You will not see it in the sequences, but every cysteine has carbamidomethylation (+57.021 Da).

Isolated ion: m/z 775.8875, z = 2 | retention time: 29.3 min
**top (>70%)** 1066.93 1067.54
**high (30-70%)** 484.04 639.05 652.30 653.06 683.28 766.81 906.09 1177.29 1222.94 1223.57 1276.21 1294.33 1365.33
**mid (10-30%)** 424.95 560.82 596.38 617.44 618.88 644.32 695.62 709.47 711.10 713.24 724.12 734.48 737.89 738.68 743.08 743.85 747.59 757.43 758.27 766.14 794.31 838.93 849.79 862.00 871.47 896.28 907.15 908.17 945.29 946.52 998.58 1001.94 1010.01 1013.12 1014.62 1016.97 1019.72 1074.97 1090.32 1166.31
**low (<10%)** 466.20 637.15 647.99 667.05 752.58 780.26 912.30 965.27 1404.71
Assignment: GQAAGVGNS[Formyl]IMYVGAK (80%)
Precursor neutral mass: 1549.760 Da
Interpreted peaks:
1067.54: y10
1223.57: y12
484.04: b6
1276.21: b13
683.28: y14²⁺
1365.33: y14
1177.29: b12
766.81: precursor-H2O²⁺
1294.33: y13
1166.31: y11
896.28: y8
637.15: b8-H2O

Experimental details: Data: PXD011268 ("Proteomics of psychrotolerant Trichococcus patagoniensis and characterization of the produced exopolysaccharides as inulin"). Derived from Trichococcus patagoniensis. Recorded for this sample: strain: DSM 18806T; material: cells; treatment: growth at 30 °C; extract: French press lysate, in-gel tryptic digest; fraction: gel slice a. Enzyme: trypsin. Precursors were fragmented using CID; instrument: LTQ Orbitrap. Fragment m/z values are accurate only to about 0.5.